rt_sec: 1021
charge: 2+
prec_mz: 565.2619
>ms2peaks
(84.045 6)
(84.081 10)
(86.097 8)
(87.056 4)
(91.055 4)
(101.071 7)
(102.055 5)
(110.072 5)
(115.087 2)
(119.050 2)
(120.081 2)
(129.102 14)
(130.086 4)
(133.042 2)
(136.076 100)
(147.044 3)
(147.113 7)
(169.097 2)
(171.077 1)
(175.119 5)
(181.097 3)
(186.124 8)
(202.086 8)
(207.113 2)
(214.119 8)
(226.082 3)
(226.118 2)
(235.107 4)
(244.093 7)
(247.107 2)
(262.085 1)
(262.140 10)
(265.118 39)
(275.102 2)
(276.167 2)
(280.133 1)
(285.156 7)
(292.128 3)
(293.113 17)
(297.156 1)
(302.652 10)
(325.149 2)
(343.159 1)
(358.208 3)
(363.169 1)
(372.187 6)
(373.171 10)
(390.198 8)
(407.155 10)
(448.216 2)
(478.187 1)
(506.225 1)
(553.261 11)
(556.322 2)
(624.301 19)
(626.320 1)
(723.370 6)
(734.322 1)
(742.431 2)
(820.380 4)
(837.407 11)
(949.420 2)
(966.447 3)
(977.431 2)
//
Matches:
  YENVAYQDK (confidence 99%)
Formula: C50H72N12O18
Share of listed intensity explained: 82%
Bonds covered: 8 of 8
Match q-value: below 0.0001
Organism: Echinococcus multilocularis
Measured neutral mass: 1128.509 Da
Ion assignments:
  84.045 immonium E-H2O
  84.081 immonium K-NH3
  87.056 immonium N
  101.071 immonium Q
  102.055 immonium E
  129.102 y1-H2O
  130.086 y1-NH3
  136.076 immonium Y
  147.113 y1
  186.124 internal-NV-CO
  207.113 internal-AY-CO
  214.119 internal-NV
  226.082 internal-EN-H2O
  235.107 internal-AY
  244.093 internal-EN
  262.140 y2
  265.118 a2
  275.102 b2-H2O
  285.156 internal-NVA
  292.128 internal-YQ
  293.113 b2
  325.149 internal-ENV-H2O
  343.159 internal-ENV
  363.169 internal-AYQ
  372.187 y3-H2O
  373.171 y3-NH3
  390.198 y3
  407.155 b3
  448.216 internal-NVAY
  506.225 b4
  553.261 y4
  624.301 y5
  723.370 y6
  820.380 y7-NH3
  837.407 y7
  949.420 y8-NH3
  966.447 y8

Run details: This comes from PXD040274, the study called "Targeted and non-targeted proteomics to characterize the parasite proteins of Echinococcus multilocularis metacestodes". The material is from Echinococcus multilocularis. Conditions of this sample: material: metacestode vesicle tissue; method: nanoLC C18, Q Exactive, data-dependent label-free. Protein digestion was performed with trypsin. Fragmentation: HCD.